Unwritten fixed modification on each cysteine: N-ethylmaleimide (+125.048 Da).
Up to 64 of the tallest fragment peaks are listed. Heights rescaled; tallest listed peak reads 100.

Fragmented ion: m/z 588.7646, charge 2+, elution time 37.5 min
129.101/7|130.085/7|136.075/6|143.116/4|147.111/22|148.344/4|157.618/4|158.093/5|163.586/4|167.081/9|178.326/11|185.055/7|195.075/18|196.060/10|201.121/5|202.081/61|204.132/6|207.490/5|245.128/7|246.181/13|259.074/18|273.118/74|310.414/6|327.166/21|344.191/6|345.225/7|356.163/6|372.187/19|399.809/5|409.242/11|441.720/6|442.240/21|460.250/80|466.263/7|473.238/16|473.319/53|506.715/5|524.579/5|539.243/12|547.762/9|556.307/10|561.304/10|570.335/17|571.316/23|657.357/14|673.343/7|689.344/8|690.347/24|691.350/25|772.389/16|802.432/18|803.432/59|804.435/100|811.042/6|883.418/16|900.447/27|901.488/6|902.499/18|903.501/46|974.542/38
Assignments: 147.11: y1; 246.18: y2; 409.24: y3; 556.31: y4; 657.36: y5; 772.39: y6; 900.45: y7; 129.10: y1-H2O; 130.09: y1-NH3; 883.42: y7-NH3; 441.72: y7-H2O++; 259.07: b2-H2O; 136.08: imm Y
Proposed sequence: EM(ox)QDTFYVK
Match confidence: 99%
Competing matches: none in contention
PTMs: oxidation on M2 | Error: -1.9 ppm | Share of listed intensity explained: 16% | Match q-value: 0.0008 | Precursor neutral mass: 1175.515 Da

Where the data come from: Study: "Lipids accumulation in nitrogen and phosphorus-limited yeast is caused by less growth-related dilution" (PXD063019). Species listed for the study: Yarrowia lipolytica and Rhodotorula toruloides. Sample conditions: strain: IFO0880; material: cells; method: label-free data-dependent acquisition, Orbitrap Fusion Lumos. Peptides were generated by digestion with trypsin. Spectra were acquired by HCD fragmentation.